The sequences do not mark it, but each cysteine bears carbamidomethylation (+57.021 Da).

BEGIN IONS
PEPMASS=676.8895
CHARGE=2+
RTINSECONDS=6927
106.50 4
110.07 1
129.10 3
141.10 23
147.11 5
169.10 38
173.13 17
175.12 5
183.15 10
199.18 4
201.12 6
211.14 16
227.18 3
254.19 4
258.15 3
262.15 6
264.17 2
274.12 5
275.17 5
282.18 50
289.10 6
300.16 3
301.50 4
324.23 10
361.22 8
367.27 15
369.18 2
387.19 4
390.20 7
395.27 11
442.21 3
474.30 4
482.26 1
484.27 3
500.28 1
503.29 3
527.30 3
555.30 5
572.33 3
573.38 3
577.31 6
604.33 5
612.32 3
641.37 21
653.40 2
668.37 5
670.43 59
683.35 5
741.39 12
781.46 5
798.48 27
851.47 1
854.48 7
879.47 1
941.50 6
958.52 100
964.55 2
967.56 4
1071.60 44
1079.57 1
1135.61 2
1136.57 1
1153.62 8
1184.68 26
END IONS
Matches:
#1 APLICQPVIVSR: 99%
Mods: only the fixed ones; Bond coverage: 11 of 11; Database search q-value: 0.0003; From protein: C11orf54 homolog (C11orf54, A0A8V0Y7M7); Position in protein: 246-257
Fragment assignments:
a2 141.10
b2 169.10
y1 175.12
internal PL-CO 183.15
internal LI-CO 199.18
internal PL 211.14
internal LI 227.18
a3 254.19
y2 262.15
b3-H2O 264.17
internal IC 274.12
b3 282.18
internal CQ 289.10
internal PLI 324.23
y3 361.22
a4 367.27
b4 395.27
y4 474.30
y9-H2O++ 527.30
b5 555.30
y5 573.38
internal PLICQ 612.32
y11++ 641.37
y6-NH3 653.40
parent-NH3++ 668.37
y6 670.43
b6 683.35
y7-NH3 781.46
y7 798.48
y8-NH3 941.50
y8 958.52
y9 1071.60
y10 1184.68

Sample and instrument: Sample conditions: organism: Gallus gallus; fraction: high-pH fraction 7. The sample was digested using trypsin. Instrument = Q Exactive; fragmentation = HCD.